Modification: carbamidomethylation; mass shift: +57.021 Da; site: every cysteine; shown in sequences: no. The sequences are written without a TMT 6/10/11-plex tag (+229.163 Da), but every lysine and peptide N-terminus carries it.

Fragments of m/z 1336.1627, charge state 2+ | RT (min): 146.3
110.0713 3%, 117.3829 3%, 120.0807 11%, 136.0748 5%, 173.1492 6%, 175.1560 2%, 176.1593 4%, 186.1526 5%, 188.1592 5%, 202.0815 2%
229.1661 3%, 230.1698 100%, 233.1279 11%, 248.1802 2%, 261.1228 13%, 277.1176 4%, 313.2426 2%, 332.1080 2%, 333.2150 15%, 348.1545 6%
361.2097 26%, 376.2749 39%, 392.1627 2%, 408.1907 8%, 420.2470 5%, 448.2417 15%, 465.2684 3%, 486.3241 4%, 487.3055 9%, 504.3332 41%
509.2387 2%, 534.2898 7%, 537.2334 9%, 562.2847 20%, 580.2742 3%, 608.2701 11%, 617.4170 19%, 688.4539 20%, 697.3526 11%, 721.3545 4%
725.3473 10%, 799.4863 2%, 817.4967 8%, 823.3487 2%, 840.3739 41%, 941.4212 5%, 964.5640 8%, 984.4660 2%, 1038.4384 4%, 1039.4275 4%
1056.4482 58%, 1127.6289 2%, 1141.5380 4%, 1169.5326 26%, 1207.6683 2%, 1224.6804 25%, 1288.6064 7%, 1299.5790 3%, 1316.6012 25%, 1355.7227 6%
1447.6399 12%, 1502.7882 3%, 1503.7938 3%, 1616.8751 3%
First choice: MSNYDTDLFMPYFEAIQK [very high]
Modifications: only the fixed ones | Mass error: -0.3 ppm | Protein: Alanine--tRNA ligase, cytoplasmic (Aars1, Q8BGQ7) | Protein positions: 255-272 | Taxon: Mus musculus | Neutral mass: 2670.311 Da
Assignments: 230.17 is intact tag; 1056.45 is b7; 504.33 is y2; 840.37 is b5; 376.27 is y1; 361.21 is b1; 1169.53 is b8; 1316.60 is b9; 1224.68 is y8; 688.45 is y4; 562.28 is b3; 617.42 is y3; 448.24 is b2; 333.22 is a1; 261.12 is internal PY; 1447.64 is b10; 608.27 is internal PYFEA; 233.13 is internal PY-CO; 697.35 is a4; 120.08 is immonium F; 725.35 is b4; 537.23 is internal PYFE; 487.31 is y2-NH3; 964.56 is y6; 817.50 is y5; 408.19 is internal PYF; 1288.61 is a9; 534.29 is a3; 1355.72 is y9; 348.15 is internal FEA; 420.25 is a2; 941.42 is b6; 136.07 is immonium Y; 1038.44 is b7-H2O; 1039.43 is b7-NH3; 721.35 is internal PYFEAI; 277.12 is internal FE; 1141.54 is a8; 486.32 is y2-H2O; 1503.79 is y10 isotope; 1299.58 is b9-NH3; 1502.79 is y10; 392.16 is internal MPY; 1127.63 is y7; 823.35 is b5-NH3; 202.08 is internal SN; 799.49 is y5-H2O; 332.11 is internal DTD

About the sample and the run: The biological material was derived from Mus musculus. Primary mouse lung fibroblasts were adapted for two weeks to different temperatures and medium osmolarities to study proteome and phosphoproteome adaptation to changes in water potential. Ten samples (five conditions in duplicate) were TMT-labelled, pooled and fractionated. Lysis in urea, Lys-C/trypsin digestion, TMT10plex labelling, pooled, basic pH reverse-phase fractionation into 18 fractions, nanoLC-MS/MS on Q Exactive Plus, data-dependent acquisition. The sample: material: primary lung fibroblasts; tmt channels: control, hypoosmotic, hyperosmotic, low temperature, high temperature (duplicates) mixed in one run. The protease used was trypsin. The fragmentation method was HCD.